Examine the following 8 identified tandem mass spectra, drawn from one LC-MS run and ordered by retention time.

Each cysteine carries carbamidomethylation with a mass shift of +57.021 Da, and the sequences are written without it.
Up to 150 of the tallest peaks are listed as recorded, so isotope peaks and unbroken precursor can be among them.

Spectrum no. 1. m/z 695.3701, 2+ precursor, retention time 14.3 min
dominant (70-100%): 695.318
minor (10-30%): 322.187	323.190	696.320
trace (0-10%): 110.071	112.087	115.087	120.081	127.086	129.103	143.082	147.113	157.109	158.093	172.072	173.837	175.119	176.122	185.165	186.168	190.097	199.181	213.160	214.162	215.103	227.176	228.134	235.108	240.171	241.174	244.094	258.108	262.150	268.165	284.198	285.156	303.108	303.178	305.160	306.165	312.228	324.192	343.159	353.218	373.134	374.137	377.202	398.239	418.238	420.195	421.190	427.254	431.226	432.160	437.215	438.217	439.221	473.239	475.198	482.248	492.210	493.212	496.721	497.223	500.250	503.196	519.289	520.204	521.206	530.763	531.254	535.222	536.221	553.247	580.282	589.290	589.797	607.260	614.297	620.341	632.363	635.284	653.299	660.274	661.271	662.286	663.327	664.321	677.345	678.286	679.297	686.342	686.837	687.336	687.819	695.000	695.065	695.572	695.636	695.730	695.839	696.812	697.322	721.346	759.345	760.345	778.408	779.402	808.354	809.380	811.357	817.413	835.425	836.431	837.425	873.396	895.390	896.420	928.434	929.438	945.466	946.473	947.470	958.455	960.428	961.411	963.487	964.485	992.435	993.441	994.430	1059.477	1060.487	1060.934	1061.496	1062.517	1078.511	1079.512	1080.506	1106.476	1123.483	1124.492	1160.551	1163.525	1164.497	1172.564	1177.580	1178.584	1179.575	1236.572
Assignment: VLVDQGTGTTGVSR - high, 99%
Elemental formula: C57H100N18O22; Intensity explained: 8%; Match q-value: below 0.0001; Source protein: ELAV-like protein (LOC118286151, A0A8D3AVD6); Organism: Scophthalmus maximus
Fragment assignments:
112.087 R-NH3 immonium
157.109 y1-H2O
158.093 y1-NH3
175.119 y1
176.122 y1 13C
185.165 a2
186.168 a2 13C
213.160 b2
214.162 b2 13C
262.150 y2
312.228 b3
343.159 internal-VDQ
418.238 y4
427.254 b4
473.239 y10-H2O^2+
482.248 y10^2+
519.289 y5
580.282 y12-H2O^2+
589.290 y12^2+
589.797 y12^2+ 13C
620.341 y6
778.408 y8
817.413 y9-H2O
835.425 y9
836.431 y9 13C
945.466 y10-H2O
963.487 y10
964.485 y10 13C
1078.511 y11
1079.512 y11 13C
1080.506 y11 13C2
1160.551 y12-NH3
1177.580 y12
1178.584 y12 13C

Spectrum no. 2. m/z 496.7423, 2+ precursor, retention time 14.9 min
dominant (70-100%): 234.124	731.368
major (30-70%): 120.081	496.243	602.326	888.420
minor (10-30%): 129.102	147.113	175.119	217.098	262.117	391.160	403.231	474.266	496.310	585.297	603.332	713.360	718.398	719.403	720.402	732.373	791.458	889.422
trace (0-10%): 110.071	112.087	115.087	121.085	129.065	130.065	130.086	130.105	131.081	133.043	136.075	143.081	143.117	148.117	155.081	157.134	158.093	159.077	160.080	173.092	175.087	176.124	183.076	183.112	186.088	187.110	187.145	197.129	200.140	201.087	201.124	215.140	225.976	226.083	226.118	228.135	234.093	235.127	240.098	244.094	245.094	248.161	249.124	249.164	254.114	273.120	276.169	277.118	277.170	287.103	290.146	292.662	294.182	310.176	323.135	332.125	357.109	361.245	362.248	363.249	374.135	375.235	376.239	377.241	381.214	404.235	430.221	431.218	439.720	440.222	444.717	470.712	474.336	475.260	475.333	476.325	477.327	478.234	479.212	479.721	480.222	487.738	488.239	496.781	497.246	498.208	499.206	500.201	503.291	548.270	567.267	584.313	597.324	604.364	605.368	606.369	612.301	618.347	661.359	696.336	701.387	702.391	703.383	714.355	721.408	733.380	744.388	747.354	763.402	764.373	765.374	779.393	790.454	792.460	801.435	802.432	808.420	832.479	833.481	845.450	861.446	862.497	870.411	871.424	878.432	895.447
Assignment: NFEQAIDR - high, 99%
Elemental formula: C42H65N13O15; Intensity explained: 43%; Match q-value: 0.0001
Fragment assignments:
112.087 R-NH3 immonium
120.081 F immonium
121.085 F immonium 13C
158.093 y1-NH3
175.119 y1
176.124 y1 13C
234.124 a2
235.127 a2 13C
245.094 b2-NH3
249.124 internal-FE-CO
262.117 b2
273.120 y2-NH3
277.118 internal-FE
290.146 y2
292.662 y5-H2O^2+
374.135 b3-NH3
391.160 b3
403.231 y3
404.235 y3 13C
439.720 y7^2+
440.222 y7^2+ 13C
474.266 y4
487.738 precursor-H2O^2+
584.313 y5-H2O
585.297 y5-NH3
602.326 y5
603.332 y5 13C
713.360 y6-H2O
731.368 y6
732.373 y6 13C
733.380 y6 13C2
878.432 y7

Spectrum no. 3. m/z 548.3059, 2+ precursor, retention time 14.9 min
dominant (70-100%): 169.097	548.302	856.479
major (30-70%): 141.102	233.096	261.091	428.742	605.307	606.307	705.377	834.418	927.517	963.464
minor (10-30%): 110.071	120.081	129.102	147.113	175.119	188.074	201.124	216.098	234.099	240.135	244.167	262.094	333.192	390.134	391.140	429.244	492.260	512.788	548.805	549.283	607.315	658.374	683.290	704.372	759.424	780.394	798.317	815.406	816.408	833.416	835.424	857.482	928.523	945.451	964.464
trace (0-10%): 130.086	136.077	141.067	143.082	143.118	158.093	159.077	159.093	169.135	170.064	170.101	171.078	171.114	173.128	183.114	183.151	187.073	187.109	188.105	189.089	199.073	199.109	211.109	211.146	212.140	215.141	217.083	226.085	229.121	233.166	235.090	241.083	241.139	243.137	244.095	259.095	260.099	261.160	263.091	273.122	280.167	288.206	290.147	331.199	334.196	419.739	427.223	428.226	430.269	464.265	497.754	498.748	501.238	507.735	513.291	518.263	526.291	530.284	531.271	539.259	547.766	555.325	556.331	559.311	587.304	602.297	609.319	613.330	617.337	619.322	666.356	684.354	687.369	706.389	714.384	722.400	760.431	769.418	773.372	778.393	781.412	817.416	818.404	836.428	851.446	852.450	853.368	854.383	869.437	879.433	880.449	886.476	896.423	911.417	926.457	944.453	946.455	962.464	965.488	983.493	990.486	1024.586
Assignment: APAPTVEVSPK - high, 99%
Elemental formula: C49H82N12O16; Intensity explained: 31%; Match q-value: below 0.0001
Fragment assignments:
129.102 y1-H2O
130.086 y1-NH3
141.102 a2
147.113 y1
169.097 b2
170.101 b2 13C
212.140 a3
240.135 b3
241.139 b3 13C
244.167 y2
331.199 y3
419.739 y8-H2O^2+
427.223 internal-PTVE
428.742 y8^2+
429.244 y8^2+ 13C
430.269 y4
464.265 y9^2+
512.788 y10^2+
513.291 y10^2+ 13C
526.291 internal-PTVEV
559.311 y5
658.374 y6
759.424 y7
760.431 y7 13C
856.479 y8
857.482 y8 13C
927.517 y9
928.523 y9 13C
Likely co-fragmented peptide: MEEVGSQWK (2+, m/z 547.25): b2 261.091, y2 333.192, b3 390.134, y5 605.307, y6 704.372, y7 833.416, y8 962.464

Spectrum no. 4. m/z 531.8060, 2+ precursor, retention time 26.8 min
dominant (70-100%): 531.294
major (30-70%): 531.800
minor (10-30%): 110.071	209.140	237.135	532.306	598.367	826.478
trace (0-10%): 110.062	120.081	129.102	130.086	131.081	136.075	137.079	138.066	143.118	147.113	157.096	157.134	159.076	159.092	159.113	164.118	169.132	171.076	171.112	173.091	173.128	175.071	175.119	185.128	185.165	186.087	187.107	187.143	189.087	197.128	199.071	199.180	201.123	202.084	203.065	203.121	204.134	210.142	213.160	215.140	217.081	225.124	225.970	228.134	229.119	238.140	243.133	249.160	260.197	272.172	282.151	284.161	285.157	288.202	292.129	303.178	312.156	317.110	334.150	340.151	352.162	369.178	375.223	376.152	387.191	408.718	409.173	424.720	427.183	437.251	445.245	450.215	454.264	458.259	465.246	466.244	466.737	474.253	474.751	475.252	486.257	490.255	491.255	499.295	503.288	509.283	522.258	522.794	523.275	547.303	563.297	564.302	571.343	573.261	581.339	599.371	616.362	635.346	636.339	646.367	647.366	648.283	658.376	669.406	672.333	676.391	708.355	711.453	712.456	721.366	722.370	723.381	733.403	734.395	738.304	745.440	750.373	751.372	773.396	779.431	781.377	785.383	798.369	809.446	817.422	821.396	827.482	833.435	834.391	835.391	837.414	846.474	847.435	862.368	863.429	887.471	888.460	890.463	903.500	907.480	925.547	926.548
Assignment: HVDIPVINR - high, 99%
Elemental formula: C47H79N15O13; Intensity explained: 30%; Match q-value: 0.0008
Fragment assignments:
110.071 H immonium
169.132 internal-PV-CO
175.119 y1
185.165 internal-VI-CO
197.128 internal-PV
201.123 internal-DI-CO
209.140 a2
210.142 a2 13C
213.160 internal-VI
228.134 internal-IN
229.119 internal-DI
237.135 b2
238.140 b2 13C
334.150 b3-H2O
352.162 b3
437.251 a4
465.246 b4
581.339 y5-NH3
598.367 y5
599.371 y5 13C
711.453 y6
712.456 y6 13C
809.446 y7-NH3
826.478 y7
827.482 y7 13C
925.547 y8
926.548 y8 13C

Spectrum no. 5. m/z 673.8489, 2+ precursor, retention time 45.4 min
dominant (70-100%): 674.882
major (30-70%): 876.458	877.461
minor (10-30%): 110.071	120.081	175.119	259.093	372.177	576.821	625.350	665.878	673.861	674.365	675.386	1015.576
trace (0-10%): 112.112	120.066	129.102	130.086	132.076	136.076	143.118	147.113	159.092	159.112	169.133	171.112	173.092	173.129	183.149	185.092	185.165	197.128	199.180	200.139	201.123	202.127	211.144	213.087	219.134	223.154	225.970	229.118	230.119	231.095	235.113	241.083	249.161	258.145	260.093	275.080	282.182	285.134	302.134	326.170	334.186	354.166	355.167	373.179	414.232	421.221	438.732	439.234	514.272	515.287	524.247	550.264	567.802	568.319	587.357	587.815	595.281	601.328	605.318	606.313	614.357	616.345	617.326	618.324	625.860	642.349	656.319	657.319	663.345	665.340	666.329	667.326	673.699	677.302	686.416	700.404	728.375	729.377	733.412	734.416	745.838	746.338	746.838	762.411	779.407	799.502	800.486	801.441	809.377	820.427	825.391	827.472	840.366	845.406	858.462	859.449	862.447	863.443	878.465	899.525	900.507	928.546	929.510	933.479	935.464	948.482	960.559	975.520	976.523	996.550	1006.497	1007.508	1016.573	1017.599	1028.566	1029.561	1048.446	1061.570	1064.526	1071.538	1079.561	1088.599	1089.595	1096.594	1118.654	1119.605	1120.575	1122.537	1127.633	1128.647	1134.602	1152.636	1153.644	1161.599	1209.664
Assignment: EEIVPLAAAYDR - high, 99%
Elemental formula: C60H95N15O20; Intensity explained: 27%; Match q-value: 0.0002
Fragment assignments:
136.076 Y immonium
175.119 y1
231.095 a2
241.083 b2-H2O
259.093 b2
260.093 b2 13C
282.182 internal-PLA
354.166 b3-H2O
355.167 b3-H2O 13C
372.177 b3
373.179 b3 13C
438.732 y8^2+
439.234 y8^2+ 13C
524.247 y4
595.281 y5
665.340 precursor-NH3^2+
666.329 y6
779.407 y7
876.458 y8
877.461 y8 13C
878.465 y8 13C2
975.520 y9
976.523 y9 13C
1088.599 y10
1089.595 y10 13C

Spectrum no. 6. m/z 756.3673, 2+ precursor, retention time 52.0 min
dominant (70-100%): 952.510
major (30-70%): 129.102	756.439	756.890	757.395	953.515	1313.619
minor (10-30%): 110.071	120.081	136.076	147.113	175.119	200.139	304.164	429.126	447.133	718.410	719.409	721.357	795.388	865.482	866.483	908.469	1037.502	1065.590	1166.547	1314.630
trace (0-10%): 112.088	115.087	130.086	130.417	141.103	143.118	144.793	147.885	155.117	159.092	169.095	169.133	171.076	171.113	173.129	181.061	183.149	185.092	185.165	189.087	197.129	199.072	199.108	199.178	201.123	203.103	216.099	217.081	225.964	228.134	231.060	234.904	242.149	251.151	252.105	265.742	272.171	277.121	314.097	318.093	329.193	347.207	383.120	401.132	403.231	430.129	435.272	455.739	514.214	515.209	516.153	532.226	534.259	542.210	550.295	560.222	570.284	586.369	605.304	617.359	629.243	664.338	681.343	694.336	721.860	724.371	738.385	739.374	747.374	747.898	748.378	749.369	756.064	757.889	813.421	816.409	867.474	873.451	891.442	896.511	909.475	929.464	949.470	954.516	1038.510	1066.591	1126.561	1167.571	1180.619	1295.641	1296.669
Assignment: ESDDISFTTLVER - high, 99%
Elemental formula: C64H102N16O26; Intensity explained: 36%; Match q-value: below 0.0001; Source protein: glutamine--fructose-6-phosphate transaminase (isomerizing) (gfpt1, A0A2U9BSG3); Organism: Scophthalmus maximus
Fragment assignments:
112.088 R-NH3 immonium
120.081 F immonium
175.119 y1
189.087 a2
199.072 b2-H2O
217.081 b2
304.164 y2
314.097 b3-H2O
318.093 internal-SDD
403.231 y3
429.126 b4-H2O
430.129 b4-H2O 13C
447.133 b4
532.226 a5
542.210 b5-H2O
560.222 b5
617.359 y5
629.243 b6-H2O
718.410 y6
719.409 y6 13C
747.374 precursor-H2O^2+
865.482 y7
866.483 y7 13C
952.510 y8
953.515 y8 13C
954.516 y8 13C2
1065.590 y9
1066.591 y9 13C
1180.619 y10
1295.641 y11

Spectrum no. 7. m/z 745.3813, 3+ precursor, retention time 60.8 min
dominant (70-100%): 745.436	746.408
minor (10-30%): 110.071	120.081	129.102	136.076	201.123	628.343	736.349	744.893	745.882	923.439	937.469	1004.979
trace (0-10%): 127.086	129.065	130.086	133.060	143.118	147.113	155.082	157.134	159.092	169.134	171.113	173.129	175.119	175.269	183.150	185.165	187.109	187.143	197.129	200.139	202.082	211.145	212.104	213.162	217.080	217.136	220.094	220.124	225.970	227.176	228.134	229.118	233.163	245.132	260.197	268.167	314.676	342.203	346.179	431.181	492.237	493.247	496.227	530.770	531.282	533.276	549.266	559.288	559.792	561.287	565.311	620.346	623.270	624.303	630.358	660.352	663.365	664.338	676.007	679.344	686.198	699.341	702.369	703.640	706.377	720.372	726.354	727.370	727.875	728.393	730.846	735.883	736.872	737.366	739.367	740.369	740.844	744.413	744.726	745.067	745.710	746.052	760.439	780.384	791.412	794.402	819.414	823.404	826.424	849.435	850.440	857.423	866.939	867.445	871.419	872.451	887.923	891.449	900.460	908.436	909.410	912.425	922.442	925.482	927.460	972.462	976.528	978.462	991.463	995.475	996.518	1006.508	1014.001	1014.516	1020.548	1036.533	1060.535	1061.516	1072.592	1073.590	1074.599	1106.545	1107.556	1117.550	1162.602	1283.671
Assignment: IMTFIGGPATQGPGM[Oxidation]VVGDELK - fairly high, 90%
Elemental formula: C98H160N24O31S2; Intensity explained: 12%; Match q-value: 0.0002
Fragment assignments:
120.081 F immonium
129.102 y1-H2O
130.086 y1-NH3
147.113 y1
217.136 a2
245.132 b2
260.197 y2
346.179 b3
493.247 b4
530.770 y10^2+
559.288 y11^2+
559.792 y11^2+ 13C
561.287 y5
660.352 y6
702.369 b7-H2O
720.372 b7
739.367 precursor-H2O^3+
1060.535 y10

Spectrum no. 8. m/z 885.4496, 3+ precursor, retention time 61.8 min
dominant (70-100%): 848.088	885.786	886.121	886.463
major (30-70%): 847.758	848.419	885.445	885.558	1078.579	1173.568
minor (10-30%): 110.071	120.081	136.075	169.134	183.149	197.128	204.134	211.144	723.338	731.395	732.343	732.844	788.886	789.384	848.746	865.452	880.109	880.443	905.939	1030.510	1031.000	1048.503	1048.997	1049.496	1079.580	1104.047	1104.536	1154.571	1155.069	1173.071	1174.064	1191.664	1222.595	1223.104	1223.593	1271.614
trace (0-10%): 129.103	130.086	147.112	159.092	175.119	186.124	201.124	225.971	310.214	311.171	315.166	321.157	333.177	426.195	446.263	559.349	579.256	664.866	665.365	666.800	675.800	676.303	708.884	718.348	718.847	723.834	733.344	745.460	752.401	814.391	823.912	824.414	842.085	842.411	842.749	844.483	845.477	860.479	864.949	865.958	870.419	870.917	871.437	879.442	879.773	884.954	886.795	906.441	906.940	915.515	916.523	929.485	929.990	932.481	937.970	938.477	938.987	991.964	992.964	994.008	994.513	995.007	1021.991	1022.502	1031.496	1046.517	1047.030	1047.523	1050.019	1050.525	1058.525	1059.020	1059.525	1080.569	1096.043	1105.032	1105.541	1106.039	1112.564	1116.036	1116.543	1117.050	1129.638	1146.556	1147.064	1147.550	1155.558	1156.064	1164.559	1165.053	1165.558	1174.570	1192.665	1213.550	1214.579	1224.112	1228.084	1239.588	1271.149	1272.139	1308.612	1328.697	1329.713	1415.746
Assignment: IPVNDEEQTNVSHIYAIGDILEGK - high, 99%
Elemental formula: C116H184N30O41; Intensity explained: 73%; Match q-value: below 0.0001
Fragment assignments:
110.071 H immonium
129.103 y1-H2O
130.086 y1-NH3
136.075 Y immonium
147.112 y1
169.134 internal-PV-CO
183.149 a2
186.124 y2-H2O
197.128 internal-PV
204.134 y2
211.144 b2
310.214 b3
311.171 internal-PVN
315.166 y3-H2O
333.177 y3
446.263 y4
559.349 y5
664.866 y12^2+
665.365 y12^2+ 13C
723.338 b13-H2O^2+
723.834 b13-H2O^2+ 13C
731.395 y7
732.343 b13^2+
732.844 b13^2+ 13C
733.344 b13^2+ 13C2
788.886 b14^2+
789.384 b14^2+ 13C
844.483 y8
847.758 y23^3+
848.088 y23^3+ 13C
848.419 y23^3+ 13C2
848.746 y23^3+ 13C3
865.452 y16^2+
865.958 y16^2+ 13C
870.419 b15^2+
870.917 b15^2+ 13C
879.442 precursor-H2O^3+
879.773 precursor-NH3^3+
880.109 precursor-NH3^3+ 13C
880.443 precursor-NH3^3+ 13C2
885.445 precursor^3+
885.786 precursor^3+ 13C
886.121 precursor^3+ 13C2
886.463 precursor^3+ 13C3
905.939 b16^2+
906.441 b16^2+ 13C
906.940 b16^2+ 13C2
915.515 y9
916.523 y9 13C
929.485 y17^2+
929.990 y17^2+ 13C
994.008 y18^2+
994.513 y18^2+ 13C
995.007 y18^2+ 13C2
1048.503 b19^2+
1048.997 b19^2+ 13C
1049.496 b19^2+ 13C2
1050.019 y19-NH3^2+
1050.525 y19-NH3^2+ 13C
1058.525 y19^2+
1059.020 y19^2+ 13C
1059.525 y19^2+ 13C2
1078.579 y10
1079.580 y10 13C
1116.036 y20^2+
1116.543 y20^2+ 13C
1117.050 y20^2+ 13C2
1164.559 y21-NH3^2+
1165.053 y21-NH3^2+ 13C
1165.558 y21-NH3^2+ 13C2
1173.071 y21^2+
1173.568 y21^2+ 13C
1174.064 y21^2+ 13C2
1174.570 y21^2+ 13C3
1191.664 y11
1192.665 y11 13C
1222.595 y22^2+
1223.104 y22^2+ 13C
1239.588 b11
1271.149 y23^2+
1308.612 b12-H2O
1415.746 y13

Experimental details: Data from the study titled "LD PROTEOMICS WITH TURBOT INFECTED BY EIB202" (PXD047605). Species sampled: Scophthalmus maximus. The sample: material: liver lipid droplets; time: 48 hours post-injection; treatment: PBS injection (control). Protease for the digest: trypsin. Note that the data were acquired on Q Exactive HF with HCD fragmentation.